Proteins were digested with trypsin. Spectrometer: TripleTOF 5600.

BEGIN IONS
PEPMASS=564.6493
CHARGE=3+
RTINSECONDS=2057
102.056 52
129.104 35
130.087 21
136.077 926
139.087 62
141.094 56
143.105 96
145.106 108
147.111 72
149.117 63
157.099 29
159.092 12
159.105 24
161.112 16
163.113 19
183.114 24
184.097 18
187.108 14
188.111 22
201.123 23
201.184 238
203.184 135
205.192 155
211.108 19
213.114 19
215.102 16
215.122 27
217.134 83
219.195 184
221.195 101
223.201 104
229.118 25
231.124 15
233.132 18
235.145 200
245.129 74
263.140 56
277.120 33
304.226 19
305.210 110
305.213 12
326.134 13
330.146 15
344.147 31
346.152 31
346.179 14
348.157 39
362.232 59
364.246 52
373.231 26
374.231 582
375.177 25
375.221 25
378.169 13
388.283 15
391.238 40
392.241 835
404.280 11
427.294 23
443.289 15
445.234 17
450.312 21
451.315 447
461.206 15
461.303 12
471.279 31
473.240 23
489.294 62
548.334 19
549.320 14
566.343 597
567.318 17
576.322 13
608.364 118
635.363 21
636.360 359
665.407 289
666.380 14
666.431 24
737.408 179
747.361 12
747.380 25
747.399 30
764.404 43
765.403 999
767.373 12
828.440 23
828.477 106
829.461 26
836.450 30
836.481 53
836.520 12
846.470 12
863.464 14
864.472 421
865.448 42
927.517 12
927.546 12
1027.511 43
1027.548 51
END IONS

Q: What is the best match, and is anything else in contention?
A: (+304.21)-SPFEVYVDK(+304.21)
How sure: 99%

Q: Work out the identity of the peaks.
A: 451.315 = y1 +K(+304.21), 566.343 = y2 +D, 665.407 = y3 +V, 828.477 = y4 +Y, 927.546 = y5 +V, 392.241 = b1 +(+304.21)-S, 489.294 = b2 +P, 636.360 = b3 +F, 765.403 = b4 +E, 864.472 = b5 +V, 548.334 = y2-H2O, 549.320 = y2-NH3, 471.279 = b2-H2O, 747.399 = b4-H2O, 846.470 = b5-H2O, 364.246 = a1, 461.303 = a2, 608.364 = a3, 737.408 = a4, 836.481 = a5, 187.108 = int. VD-CO, 201.123 = int. EV-CO, 211.108 = int. EV-H2O, 215.102 = int. VD, 217.134 = int. PF-CO, 229.118 = int. EV, 245.129 = int. PF, 473.240 = int. PFEV, 102.056 = E immonium, 136.077 = Y immonium, 305.210 = intact tag

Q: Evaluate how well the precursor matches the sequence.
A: The expected m/z is 564.6537, making the error -7.7 ppm.

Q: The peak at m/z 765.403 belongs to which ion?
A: The peak at m/z 765.403 is b4: the first 4 residues (SPFE), charge 1+.